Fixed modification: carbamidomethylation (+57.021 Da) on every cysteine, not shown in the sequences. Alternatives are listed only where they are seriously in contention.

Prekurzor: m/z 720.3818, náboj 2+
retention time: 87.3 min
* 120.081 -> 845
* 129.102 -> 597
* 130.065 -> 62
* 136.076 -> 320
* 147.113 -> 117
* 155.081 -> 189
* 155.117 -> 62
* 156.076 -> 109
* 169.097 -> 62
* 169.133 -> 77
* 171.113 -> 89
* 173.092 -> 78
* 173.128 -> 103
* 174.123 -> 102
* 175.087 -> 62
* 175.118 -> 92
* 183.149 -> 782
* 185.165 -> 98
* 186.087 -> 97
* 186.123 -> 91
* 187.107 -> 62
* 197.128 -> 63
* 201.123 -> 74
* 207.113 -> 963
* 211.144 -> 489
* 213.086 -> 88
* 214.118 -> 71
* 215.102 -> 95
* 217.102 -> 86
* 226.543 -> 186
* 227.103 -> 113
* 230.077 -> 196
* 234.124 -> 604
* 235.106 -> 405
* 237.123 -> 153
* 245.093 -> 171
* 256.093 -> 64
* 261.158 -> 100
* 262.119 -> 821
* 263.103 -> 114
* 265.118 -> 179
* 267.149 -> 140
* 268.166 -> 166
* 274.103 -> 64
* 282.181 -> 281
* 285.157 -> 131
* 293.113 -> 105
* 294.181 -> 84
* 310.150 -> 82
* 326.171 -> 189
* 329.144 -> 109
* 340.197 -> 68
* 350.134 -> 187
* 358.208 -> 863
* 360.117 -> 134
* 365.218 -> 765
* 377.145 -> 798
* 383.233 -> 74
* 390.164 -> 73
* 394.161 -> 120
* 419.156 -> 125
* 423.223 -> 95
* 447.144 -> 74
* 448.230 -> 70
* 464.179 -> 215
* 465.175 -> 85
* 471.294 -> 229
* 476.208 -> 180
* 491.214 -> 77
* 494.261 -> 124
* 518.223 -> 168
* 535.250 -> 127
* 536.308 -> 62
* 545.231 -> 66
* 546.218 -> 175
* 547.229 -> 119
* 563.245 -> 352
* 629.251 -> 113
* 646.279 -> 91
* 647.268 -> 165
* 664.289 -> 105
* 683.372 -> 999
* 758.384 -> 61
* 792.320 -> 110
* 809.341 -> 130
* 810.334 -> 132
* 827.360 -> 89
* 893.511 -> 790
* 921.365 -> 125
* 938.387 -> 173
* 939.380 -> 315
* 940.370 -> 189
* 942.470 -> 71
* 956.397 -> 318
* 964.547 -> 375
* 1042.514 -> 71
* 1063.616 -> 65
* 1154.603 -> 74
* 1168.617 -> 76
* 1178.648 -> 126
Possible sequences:
#1 NFDVAPIPDLPGGK, near certain
Error: +2.4 ppm; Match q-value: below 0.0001; Peptide ends: one end was not made by the enzyme
Assigned peaks:
147.113: y1
261.158: y3
358.208: y4
471.294: y5
683.372: y7
893.511: y9
964.547: y10
1063.616: y11
1178.648: y12
262.119: b2
377.145: b3
129.102: y1-H2O
186.123: y2-H2O
187.107: y2-NH3
340.197: y4-H2O
245.093: b2-NH3
360.117: b3-NH3
234.124: a2
268.166: internal-VAP
282.181: internal-API
326.171: internal-IPD
423.223: internal-PIPD
536.308: internal-PIPDL
120.081: imm F

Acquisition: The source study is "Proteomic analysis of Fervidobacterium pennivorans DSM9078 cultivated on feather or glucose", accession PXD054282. The sample was taken from Fervidobacterium pennivorans DSM 9078. Sample details: strain: DSM 9078; genome: CP003260. Proteolysis: trypsin. The data come from Orbitrap Exploris 480.